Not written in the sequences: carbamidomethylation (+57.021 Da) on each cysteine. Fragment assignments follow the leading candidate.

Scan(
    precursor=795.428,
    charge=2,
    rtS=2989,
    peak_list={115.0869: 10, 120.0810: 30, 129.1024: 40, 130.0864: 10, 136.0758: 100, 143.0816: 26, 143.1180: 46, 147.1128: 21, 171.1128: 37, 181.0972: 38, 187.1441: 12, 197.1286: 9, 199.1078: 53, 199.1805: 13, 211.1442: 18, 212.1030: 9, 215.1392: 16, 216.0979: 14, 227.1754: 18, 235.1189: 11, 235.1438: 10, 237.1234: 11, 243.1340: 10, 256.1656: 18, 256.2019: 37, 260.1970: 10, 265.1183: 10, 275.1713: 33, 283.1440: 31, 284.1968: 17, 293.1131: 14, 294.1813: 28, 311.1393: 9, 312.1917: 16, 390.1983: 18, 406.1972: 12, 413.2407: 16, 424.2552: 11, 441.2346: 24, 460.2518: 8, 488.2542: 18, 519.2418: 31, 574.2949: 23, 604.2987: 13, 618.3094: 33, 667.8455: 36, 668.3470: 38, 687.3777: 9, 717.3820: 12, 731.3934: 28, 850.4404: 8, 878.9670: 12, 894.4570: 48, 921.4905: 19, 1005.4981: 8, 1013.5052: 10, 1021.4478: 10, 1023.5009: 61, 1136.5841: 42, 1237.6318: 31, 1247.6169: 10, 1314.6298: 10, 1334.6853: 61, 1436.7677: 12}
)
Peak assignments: Y immonium = 136.08; y12 = 1334.69; y9 = 1023.50; internal PT = 199.11; y8 = 894.46; y10 = 1136.58; y1-H2O = 129.10; internal PT-H2O = 181.10; y12(2+) M+1 = 668.35; internal PT-CO = 171.11; y12(2+) = 667.85; y3 = 275.17; y6 = 618.31; y11 = 1237.63; y5 = 519.24; y7 = 731.39; internal LPT-H2O = 294.18; b2 = 143.08; internal PTIE = 441.23; y1 = 147.11; b3 = 256.17; internal LP = 211.14; y4 = 390.20; internal TI = 215.14; internal LPT = 312.19; internal EY = 293.11; internal PTIEY = 604.30; internal TI-CO = 187.14; internal PTIEYL = 717.38; internal IEY = 406.20; internal EY-CO = 265.12; a2 = 115.09; y1-NH3 = 130.09; internal IE = 243.13; internal TI-H2O = 197.13; y9-H2O = 1005.50
What it could be:
* AALPTIEYLVEN[Deamidated]GAK, probability 99%
Theoretical neutral mass: 1588.8348 Da | Explained intensity: 70% | Cleavages seen: 12 of 14 | Source protein: Phosphoglycerate kinase (pgk, B5Y8I0) | Protein positions: 40-54 | Order not fixed by the main ion series: G13-A14

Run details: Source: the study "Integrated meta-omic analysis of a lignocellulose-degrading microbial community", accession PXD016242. Sample details: organism: SEM1b microbial consortium (Ruminiclostridium thermocellum, Coprothermobacter proteolyticus, Methanothermobacter thermautotrophicus and others); material: cells from culture; medium: spruce cellulose medium; time: 23 h. The digesting enzyme was trypsin. Instrument: Q Exactive; fragmentation: HCD.